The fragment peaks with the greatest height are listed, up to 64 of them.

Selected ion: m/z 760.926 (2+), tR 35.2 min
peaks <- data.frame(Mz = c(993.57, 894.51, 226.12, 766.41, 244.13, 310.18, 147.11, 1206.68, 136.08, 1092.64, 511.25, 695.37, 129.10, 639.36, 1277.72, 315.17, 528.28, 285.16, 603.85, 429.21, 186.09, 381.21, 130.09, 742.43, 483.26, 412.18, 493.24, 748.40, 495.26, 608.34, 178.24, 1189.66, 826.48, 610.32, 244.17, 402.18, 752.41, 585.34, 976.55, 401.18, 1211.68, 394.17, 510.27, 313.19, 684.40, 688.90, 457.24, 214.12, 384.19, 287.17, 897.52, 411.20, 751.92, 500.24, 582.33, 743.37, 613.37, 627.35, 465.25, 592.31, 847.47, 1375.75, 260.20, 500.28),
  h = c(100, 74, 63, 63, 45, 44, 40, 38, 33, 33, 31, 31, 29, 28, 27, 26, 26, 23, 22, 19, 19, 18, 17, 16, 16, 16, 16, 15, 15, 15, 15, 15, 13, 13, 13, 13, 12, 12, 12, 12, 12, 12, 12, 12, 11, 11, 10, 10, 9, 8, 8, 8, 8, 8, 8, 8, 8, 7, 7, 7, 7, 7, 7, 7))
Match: GSVANVVKASLNAYK
Match confidence: 99%
Formula: C67H113N19O21; Calculated monoisotopic mass: 1519.8358 Da; Intensity explained: 82%; Stretches of unproven order: G1-S2
What each peak is: 129.10 y1-18, 130.09 y1-17, 136.08 Y immonium, 147.11 y1, 186.09 AN internal, 214.12 NV internal, 226.12 b3-18, 244.13 b3, 285.16 VAN internal, 287.17 a4, 310.18 y2, 313.19 NVV internal, 315.17 b4, 381.21 y3, 411.20 b5-18, 412.18 b5-17, 429.21 b5, 495.26 y4, 500.28 a6, 510.27 b6-18, 511.25 b6-17, 528.28 b6, 603.85 y11(2+), 608.34 y5, 610.32 b7-17, 627.35 b7, 639.36 y12(2+), 688.90 y13(2+), 695.37 y6, 748.40 y7-18, 751.92 parent-18(2+), 752.41 parent-17(2+), 766.41 y7, 826.48 b9, 894.51 y8, 976.55 y9-17, 993.57 y9, 1092.64 y10, 1189.66 y11-17, 1206.68 y11, 1211.68 b13, 1277.72 y12

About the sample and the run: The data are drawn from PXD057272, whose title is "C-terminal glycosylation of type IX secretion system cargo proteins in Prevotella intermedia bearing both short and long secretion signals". The sample material stems from Prevotella intermedia ATCC 25611 = DSM 20706. Conditions of this sample: strain: ATCC 25611; medium: brain-heart infusion and tryptic soy broth with hemin, vitamin K and cysteine; time: 24 h growth. Digestion protease: trypsin. Run on Orbitrap Fusion Lumos.